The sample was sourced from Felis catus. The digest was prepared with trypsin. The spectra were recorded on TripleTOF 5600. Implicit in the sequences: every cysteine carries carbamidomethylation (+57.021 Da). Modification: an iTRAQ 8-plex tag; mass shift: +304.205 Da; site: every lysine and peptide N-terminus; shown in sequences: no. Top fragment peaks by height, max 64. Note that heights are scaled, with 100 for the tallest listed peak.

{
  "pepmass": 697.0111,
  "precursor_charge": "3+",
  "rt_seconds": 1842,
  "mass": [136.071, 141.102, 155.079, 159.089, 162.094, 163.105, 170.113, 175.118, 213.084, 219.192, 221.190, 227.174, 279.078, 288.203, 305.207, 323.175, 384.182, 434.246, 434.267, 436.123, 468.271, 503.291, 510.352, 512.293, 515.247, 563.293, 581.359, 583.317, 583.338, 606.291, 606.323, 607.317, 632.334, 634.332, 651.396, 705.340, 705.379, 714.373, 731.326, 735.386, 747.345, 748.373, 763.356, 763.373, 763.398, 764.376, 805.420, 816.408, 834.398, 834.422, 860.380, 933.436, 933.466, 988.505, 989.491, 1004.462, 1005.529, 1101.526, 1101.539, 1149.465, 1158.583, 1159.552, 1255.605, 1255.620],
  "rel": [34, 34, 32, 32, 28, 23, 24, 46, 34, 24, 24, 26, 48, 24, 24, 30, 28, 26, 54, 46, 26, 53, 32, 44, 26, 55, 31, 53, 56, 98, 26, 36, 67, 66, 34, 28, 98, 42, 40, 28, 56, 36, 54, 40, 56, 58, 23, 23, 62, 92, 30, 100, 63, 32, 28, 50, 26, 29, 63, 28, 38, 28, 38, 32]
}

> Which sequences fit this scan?
EEAEAPGPAWDESQLR, 99%

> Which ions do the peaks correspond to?
159.09 immonium W; 175.12 y1; 288.20 y2; 434.25 b1; 503.29 y4; 563.29 b2; 632.33 y5; 634.33 b3; 763.37 b4; 816.41 b5-H2O; 834.42 b5; 933.44 y7; 1004.46 y8; 1101.53 y9; 1255.61 y11

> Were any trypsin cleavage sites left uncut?
No missed sites.